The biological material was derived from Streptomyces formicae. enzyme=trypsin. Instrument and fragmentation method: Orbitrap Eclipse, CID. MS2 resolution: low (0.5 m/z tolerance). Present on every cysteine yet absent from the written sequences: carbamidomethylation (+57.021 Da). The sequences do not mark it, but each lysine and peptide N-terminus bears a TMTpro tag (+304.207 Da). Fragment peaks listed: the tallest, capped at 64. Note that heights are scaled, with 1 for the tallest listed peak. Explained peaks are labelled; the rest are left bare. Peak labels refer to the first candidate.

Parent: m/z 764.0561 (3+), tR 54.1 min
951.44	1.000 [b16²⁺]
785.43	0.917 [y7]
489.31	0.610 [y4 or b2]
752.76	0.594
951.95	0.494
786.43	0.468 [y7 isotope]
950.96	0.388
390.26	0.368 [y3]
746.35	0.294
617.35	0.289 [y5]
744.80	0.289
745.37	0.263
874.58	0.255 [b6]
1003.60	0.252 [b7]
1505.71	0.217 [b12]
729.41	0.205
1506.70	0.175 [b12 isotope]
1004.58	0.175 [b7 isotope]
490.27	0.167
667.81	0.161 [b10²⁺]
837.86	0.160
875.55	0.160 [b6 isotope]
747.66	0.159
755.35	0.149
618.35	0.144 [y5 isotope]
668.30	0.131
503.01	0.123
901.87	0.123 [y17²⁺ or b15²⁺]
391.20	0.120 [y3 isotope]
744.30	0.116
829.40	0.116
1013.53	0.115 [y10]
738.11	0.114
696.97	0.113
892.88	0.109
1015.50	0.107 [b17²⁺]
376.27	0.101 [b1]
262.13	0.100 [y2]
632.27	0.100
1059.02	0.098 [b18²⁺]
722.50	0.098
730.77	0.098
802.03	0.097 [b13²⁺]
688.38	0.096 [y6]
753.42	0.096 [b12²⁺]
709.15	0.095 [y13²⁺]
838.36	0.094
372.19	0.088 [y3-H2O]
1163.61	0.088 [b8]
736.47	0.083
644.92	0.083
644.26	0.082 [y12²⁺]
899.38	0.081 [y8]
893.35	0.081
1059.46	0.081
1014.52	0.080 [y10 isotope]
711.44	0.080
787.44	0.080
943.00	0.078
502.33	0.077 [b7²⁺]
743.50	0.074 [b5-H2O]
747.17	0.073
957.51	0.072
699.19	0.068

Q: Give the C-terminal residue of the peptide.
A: R = arginine.

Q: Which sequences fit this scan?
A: AINGTLECNGGNPAQVQSR [99%]

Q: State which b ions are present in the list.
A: b1, b6, b7, b8, b10, b12, b13, b16, b17 and b18.